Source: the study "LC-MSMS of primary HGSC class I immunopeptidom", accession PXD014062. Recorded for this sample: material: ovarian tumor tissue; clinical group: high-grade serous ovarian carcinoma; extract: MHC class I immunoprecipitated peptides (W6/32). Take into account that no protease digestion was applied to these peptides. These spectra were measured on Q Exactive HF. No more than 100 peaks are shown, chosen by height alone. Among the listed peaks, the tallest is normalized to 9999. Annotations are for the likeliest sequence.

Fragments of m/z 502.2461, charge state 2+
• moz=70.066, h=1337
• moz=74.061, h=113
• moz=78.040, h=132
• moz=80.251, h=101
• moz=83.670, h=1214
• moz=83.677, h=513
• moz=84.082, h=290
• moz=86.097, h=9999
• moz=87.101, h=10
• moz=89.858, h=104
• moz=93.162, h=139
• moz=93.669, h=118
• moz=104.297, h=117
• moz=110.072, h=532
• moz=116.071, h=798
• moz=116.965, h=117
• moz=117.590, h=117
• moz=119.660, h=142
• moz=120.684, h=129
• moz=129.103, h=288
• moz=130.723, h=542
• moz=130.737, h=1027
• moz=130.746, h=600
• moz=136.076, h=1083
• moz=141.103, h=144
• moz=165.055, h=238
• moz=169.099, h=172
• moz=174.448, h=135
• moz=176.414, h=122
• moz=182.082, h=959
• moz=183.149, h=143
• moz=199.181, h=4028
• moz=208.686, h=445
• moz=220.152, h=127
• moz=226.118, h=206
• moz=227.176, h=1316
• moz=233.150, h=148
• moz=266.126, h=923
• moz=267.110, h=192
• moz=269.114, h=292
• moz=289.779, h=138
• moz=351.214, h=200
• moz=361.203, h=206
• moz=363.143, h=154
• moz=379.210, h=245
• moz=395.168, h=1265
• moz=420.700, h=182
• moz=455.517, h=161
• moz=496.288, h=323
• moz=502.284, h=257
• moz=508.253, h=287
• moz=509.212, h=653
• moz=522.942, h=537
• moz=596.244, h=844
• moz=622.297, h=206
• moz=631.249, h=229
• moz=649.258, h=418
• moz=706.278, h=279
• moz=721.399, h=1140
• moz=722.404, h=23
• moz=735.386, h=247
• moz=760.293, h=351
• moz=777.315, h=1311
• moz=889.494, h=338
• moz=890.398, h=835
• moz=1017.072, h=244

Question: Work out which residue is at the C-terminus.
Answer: Residue: tyrosine (Y).

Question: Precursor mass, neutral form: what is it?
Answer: The m/z less the proton mass (1.00728), all multiplied by 2, is 1002.478 Da.

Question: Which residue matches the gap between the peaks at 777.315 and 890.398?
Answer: Observed 113.083, residue mass 113.084, matched to leucine or isoleucine (L/I).

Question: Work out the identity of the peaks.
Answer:
182.082,y1
269.114,y2
649.258,y5
706.278,y6
777.315,y7
890.398,y8
227.176,b2
735.386,b7
631.249,y5-H2O
760.293,y7-NH3
199.181,a2
266.126,int. AGH
267.110,int. HE
379.210,int. LAGH
395.168,int. AGHE
86.097,imm. L/I
110.072,imm. H
136.076,imm. Y
87.101,imm. L/I iso1

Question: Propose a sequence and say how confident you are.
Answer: ILAGHENSY (99%)

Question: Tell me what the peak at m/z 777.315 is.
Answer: m/z 777.315: y7, the last 7 residues (AGHENSY), charge 1+.